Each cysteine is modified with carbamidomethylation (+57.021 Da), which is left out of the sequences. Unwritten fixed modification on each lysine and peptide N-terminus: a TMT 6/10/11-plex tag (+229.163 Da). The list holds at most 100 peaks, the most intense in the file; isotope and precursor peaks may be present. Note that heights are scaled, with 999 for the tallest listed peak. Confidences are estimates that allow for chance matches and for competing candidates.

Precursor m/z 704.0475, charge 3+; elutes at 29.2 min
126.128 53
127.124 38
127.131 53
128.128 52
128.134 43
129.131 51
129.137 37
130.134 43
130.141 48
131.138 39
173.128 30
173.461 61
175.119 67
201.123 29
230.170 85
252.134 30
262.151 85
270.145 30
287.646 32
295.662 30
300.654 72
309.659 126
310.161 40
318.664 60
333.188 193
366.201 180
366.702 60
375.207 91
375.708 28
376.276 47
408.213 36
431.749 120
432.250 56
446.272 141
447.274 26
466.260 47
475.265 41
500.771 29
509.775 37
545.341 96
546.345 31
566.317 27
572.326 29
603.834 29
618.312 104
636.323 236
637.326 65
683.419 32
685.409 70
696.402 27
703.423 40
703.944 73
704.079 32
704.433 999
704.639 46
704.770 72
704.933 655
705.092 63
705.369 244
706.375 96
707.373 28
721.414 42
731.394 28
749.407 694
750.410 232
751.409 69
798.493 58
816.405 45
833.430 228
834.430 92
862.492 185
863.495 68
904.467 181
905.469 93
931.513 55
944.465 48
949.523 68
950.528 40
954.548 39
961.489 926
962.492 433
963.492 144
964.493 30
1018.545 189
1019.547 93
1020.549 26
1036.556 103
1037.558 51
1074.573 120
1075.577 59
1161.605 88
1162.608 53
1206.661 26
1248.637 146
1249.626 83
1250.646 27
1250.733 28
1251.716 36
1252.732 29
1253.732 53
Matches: {"GM(+15.99)TTLLSSLGAQCVIASR": "99%"}
Modifications: oxidation on M2; Calculated monoisotopic mass: 2109.1125 Da; Error: +3.9 ppm; Bonds covered: 13 of 17; Source protein: 2,4-dienoyl-CoA reductase [(3E)-enoyl-CoA-producing], mitochondrial (DECR1, Q16698); Location: 74-91; Protein's organism: Homo sapiens; Measured neutral mass: 2109.121 Da; Order taken from the database: G1-T4, Q12-C13
Fragment assignments:
| m/z | ion |
|---|---|
| 175.12 | y_1 |
| 262.15 | y_2 |
| 333.19 | y_3 |
| 446.27 | y_4 |
| 545.34 | y_5 |
| 833.43 | y_7 |
| 904.47 | y_8 |
| 961.49 | y_9 |
| 1074.57 | y_10 |
| 1161.61 | y_11 |
| 1248.64 | y_12 |
| 636.32 | b_4 |
| 749.41 | b_5 |
| 862.49 | b_6 |
| 949.52 | b_7 |
| 1036.56 | b_8 |
| 1206.66 | b_10 |
| 816.41 | y_7-NH3 |
| 408.21 | y_7-H2O++ |
| 944.47 | y_9-NH3 |
| 572.33 | b_4-CH4SO |
| 618.31 | b_4-H2O |
| 685.41 | b_5-CH4SO |
| 731.39 | b_5-H2O |
| 798.49 | b_6-CH4SO |
| 931.51 | b_7-H2O |
| 1018.55 | b_8-H2O |
| 721.41 | a_5 |
| 173.13 | int LS-CO |
| 201.12 | int LS |
| 230.17 | tag ion |
| 126.13 | tag reporter |
| 127.12 | tag reporter |
| 127.13 | tag reporter |
| 128.13 | tag reporter |
| 128.13 | tag reporter |
| 129.13 | tag reporter |
| 129.14 | tag reporter |
| 130.13 | tag reporter |
| 130.14 | tag reporter |
| 131.14 | tag reporter |
| 447.27 | y_4 13C |
| 546.35 | y_5 13C |
| 637.33 | b_4 13C |
| 750.41 | b_5 13C |
| 751.41 | b_5 13C2 |
| 834.43 | y_7 13C |
| 863.50 | b_6 13C |
| 905.47 | y_8 13C |
| 950.53 | b_7 13C |
| 962.49 | y_9 13C |
| 963.49 | y_9 13C2 |
| 964.49 | y_9 13C3 |
| 1019.55 | b_8-H2O 13C |
| 1020.55 | b_8-H2O 13C2 |
| 1037.56 | b_8 13C |
| 1075.58 | y_10 13C |
| 1162.61 | y_11 13C |

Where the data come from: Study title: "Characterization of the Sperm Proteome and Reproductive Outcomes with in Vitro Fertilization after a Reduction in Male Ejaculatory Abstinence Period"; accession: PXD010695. Organism of origin: Homo sapiens. Recorded for this sample: material: sperm from semen; clinical group: normal. Peptides were generated by digestion with trypsin. Which instrument and fragmentation? Orbitrap Fusion and HCD.